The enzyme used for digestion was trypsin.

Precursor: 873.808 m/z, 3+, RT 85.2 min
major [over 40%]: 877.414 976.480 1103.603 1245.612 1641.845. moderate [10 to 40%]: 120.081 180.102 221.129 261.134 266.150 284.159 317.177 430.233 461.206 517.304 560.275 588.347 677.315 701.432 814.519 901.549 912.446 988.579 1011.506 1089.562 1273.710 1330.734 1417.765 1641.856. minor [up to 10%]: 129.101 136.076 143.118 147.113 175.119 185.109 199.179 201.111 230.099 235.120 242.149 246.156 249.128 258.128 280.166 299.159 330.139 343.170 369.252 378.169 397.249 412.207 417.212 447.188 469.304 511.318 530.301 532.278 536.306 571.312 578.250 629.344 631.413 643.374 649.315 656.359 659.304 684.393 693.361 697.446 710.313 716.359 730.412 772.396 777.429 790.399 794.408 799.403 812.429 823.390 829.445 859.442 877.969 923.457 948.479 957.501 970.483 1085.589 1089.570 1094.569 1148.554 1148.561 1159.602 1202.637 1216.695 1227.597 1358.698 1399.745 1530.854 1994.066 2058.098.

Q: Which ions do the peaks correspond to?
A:
* 175.119 = y1
* 246.156 = y2
* 517.304 = y5
* 588.347 = y6
* 701.432 = y7
* 814.519 = y8
* 901.549 = y9
* 988.579 = y10
* 1103.603 = y11
* 1216.695 = y12
* 1273.710 = y13
* 1330.734 = y14
* 1417.765 = y15
* 1530.854 = y16
* 461.206 = b4
* 560.275 = b5
* 877.414 = b8
* 976.480 = b9
* 1089.562 = b10
* 1085.589 = y11-18
* 1399.745 = y15-18
* 532.278 = a5
* 417.212 = int VPYG
* 447.188 = int M(ox)AEV
* 530.301 = int PYGVL
* 136.076 = immonium Y

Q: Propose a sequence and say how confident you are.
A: LM(ox)AEVPYGVLLSGGLDSSLIASIAAR 99%

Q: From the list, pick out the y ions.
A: y1, y2, y5, y6, y7, y8, y9, y10, y11, y12, y13, y14, y15 and y16.

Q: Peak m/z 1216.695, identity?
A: Ion: y12. m/z: 1216.695. Corresponds to the last 12 residues (LDSSLIASIAAR), charge 1+.